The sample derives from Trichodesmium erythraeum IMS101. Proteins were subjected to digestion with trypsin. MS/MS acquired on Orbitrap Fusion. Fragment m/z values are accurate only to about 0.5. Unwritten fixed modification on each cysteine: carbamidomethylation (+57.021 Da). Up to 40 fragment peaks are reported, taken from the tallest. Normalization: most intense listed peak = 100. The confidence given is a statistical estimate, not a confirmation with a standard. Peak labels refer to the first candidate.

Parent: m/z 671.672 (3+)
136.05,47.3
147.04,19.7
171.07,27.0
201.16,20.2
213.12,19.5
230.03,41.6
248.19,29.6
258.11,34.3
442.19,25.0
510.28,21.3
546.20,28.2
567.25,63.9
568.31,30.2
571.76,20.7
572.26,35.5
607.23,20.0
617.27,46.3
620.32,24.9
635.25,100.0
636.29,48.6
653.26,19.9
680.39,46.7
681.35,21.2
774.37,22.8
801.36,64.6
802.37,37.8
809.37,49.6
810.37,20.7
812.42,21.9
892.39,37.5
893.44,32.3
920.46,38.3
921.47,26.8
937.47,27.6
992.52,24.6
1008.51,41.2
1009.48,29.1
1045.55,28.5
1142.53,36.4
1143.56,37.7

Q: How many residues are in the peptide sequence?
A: 17 residues in total.

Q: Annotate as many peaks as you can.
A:
- 147.04: y1 +K
- 248.19: y2 +T
- 510.28: y4 +YV
- 567.25: y5 +G
- 680.39: y6 +I
- 809.37: y7 +E
- 937.47: y8 +Q
- 1008.51: y9 +A
- 258.11: b2 +KE
- 635.25: b5 +ETF
- 892.39: b7 +PC
- 617.27: b5-H2O
- 230.03: a2
- 607.23: a5
- 136.05: imm(Y)
- 568.31: y5 13C
- 636.29: b5 13C
- 681.35: y6 13C
- 810.37: y7 13C
- 1009.48: y9 13C

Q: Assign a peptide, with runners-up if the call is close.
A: KEETFPCLAQEIGYVTK
How sure: 99%
Competing matches: none close

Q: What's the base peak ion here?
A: The ion observed at m/z 635.25 is b5. It represents the first 5 residues (KEETF), charge 1+.

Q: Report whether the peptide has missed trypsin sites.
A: 1, namely after K1.

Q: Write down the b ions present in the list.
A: b2, b5 and b7.